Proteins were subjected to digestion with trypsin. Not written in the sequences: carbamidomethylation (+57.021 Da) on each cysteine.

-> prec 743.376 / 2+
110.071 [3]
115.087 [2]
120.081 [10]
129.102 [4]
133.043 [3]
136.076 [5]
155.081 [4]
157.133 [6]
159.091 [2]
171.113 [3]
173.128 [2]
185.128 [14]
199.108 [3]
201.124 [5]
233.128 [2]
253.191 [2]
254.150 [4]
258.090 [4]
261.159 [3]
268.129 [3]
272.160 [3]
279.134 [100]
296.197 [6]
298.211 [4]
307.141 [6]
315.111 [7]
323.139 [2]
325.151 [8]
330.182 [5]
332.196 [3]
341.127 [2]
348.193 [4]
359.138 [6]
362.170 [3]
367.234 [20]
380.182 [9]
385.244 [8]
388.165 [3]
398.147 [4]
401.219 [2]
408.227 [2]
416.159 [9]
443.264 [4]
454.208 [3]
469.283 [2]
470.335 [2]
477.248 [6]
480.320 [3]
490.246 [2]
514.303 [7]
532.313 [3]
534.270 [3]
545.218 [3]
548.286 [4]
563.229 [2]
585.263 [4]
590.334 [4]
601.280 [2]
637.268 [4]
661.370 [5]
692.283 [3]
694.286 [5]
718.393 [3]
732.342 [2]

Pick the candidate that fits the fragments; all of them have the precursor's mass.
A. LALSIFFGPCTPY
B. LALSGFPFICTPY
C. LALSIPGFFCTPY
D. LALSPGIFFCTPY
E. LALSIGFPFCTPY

Choose A, LALSIFFGPCTPY. Counting the matched b and y ions gives 7 for A, 5 for B, 5 for C, 5 for D and 5 for E.

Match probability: 99%
Assignments:
ion	m/z
immonium F	120.081
immonium C(cam)	133.043
immonium Y	136.076
GP internal	155.081
a2+	157.133
TP-CO internal	171.113
LS-CO internal	173.128
b2+	185.128
TP internal	199.108
LS internal	201.124
ALS-H2O internal	254.150
PC internal	258.090
IF internal	261.159
ALS internal	272.160
y2+	279.134
b3+	298.211
GPC internal	315.111
SIF-H2O internal	330.182
PCT-H2O internal	341.127
SIF internal	348.193
PCT internal	359.138
y3-H2O+	362.170
b4-H2O+	367.234
y3+	380.182
b4+	385.244
IFF internal	408.227
GPCT internal	416.159
b5-H2O+	480.320
y5+	637.268
y6+	694.286